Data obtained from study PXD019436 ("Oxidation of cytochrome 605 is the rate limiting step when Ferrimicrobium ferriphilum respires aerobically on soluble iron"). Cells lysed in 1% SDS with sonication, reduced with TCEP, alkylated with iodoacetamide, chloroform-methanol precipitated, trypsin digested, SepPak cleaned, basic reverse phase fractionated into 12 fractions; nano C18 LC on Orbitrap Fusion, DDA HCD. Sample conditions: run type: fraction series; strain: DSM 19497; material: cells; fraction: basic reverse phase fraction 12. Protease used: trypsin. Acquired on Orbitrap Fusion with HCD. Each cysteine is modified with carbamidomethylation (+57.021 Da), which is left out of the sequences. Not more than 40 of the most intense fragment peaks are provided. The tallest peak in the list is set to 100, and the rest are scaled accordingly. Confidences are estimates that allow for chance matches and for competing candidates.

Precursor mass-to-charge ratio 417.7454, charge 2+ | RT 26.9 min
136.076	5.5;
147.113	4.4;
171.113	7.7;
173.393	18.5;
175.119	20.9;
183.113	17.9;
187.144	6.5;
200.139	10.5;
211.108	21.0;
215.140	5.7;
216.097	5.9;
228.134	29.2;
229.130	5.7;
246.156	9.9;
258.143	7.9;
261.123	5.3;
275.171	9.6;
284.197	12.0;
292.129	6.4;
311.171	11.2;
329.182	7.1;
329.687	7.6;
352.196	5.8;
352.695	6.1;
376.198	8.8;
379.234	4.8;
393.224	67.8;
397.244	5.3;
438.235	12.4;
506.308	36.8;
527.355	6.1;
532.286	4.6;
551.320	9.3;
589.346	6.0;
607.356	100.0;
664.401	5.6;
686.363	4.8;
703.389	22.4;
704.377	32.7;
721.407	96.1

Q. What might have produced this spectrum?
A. LNTLFAR - firm

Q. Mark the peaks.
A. {"175.12": "y1", "187.14": "internal TL-28", "200.14": "a2", "211.11": "b2-17", "215.14": "internal TL", "216.10": "internal NT", "228.13": "b2", "229.13": "y2-17", "246.16": "y2", "311.17": "b3-18", "329.18": "b3", "352.20": "y6-18(2+)", "376.20": "y3-17", "393.22": "y3", "506.31": "y4", "607.36": "y5", "703.39": "y6-18", "704.38": "y6-17"}
Further peaks fit a co-eluting peptide: IGLLYQK, charge 2, m/z 417.76; its peaks: y1 147.11, b2 171.11, y2 275.17, b3 284.20, y3 438.24, y4 551.32, y5 664.40